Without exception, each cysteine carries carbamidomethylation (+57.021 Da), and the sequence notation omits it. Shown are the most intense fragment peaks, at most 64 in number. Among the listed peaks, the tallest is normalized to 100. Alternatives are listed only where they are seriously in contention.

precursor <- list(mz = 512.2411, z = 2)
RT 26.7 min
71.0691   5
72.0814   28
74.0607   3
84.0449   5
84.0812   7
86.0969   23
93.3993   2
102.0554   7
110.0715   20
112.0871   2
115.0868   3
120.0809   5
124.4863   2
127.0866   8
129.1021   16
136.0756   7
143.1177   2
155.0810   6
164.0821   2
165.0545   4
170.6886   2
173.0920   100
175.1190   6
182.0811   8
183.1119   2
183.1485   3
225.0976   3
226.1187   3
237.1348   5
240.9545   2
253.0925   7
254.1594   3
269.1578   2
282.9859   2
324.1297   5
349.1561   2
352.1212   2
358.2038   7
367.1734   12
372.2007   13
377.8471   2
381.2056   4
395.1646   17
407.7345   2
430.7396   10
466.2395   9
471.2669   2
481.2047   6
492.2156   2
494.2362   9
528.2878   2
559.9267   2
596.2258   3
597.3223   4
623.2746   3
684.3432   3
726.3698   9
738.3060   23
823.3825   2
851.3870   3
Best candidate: AADHVEDLPG
How sure: 98%
Mods: none
Molecular formula: C43H66N12O17
Bond coverage: 5 of 9
Observed mass: 1022.468 Da
Peptide ends: one end was not made by the enzyme
What each peak is: y2 at 173.09, immonium V at 72.08, b7 at 738.31, immonium L/I at 86.10, immonium H at 110.07, b4 at 395.16, a4 at 367.17, b5 at 494.24, a5 at 466.24, internal-DH at 253.09, immonium E at 102.06, internal-DHVE at 481.20, y2-H2O at 155.08, internal-HV at 237.13, internal-ADH at 324.13, immonium E-H2O at 84.04, b6 at 623.27, internal-DH-CO at 225.10, a2 at 115.09, b8 at 851.39

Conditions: The sample comes from Rattus rattus. Sample details: material: limb bone; extract: acid-insoluble guanidine hydrochloride extract. For digestion, trypsin was used. The experiment used Q Exactive HF as its mass spectrometer.